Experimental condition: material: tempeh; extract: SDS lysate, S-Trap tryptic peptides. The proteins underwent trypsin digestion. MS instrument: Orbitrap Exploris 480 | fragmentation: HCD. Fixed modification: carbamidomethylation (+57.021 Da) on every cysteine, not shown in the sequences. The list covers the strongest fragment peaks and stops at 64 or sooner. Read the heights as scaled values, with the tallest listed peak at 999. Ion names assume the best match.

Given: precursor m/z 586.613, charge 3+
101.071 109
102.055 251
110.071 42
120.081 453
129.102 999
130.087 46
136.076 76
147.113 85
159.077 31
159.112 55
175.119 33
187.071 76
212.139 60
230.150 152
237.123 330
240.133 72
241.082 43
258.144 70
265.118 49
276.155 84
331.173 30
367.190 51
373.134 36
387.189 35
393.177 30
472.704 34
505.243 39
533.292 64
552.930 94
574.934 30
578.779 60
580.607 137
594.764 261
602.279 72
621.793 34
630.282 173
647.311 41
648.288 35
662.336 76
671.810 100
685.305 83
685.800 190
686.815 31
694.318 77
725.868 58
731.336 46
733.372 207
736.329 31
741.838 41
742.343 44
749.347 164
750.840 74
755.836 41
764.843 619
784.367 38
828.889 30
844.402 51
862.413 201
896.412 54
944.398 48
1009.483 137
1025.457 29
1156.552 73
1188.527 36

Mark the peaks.
102.06 imm. E | 120.08 imm. F | 129.10 y_1-H2O | 130.09 y_1-NH3 | 147.11 y_1 | 159.08 internal-GE-CO | 187.07 internal-GE | 212.14 b_2-H2O | 230.15 b_2 | 237.12 b_5^2 | 258.14 y_2-H2O | 276.16 y_2 | 367.19 y_6^2 | 373.13 internal-GEGE | 387.19 y_3-H2O | 505.24 y_8^2 | 533.29 y_4 | 552.93 y_14^3 | 578.78 y_9^2 | 580.61 precursor-H2O^3 | 602.28 b_6 | 662.34 y_5 | 671.81 y_11^2 | 731.34 b_7-H2O | 733.37 y_6 | 736.33 y_12^2 | 741.84 b_13^2 | 742.34 b_13^2 iso1 | 749.35 b_7 | 755.84 y_13-H2O^2 | 764.84 y_13^2 | 828.89 y_14^2 | 844.40 y_7-H2O | 862.41 y_7 | 896.41 b_8 | 1009.48 y_8 | 1025.46 b_9 | 1156.55 y_9

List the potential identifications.
1. TKGEGEFFEAEKEEK: secure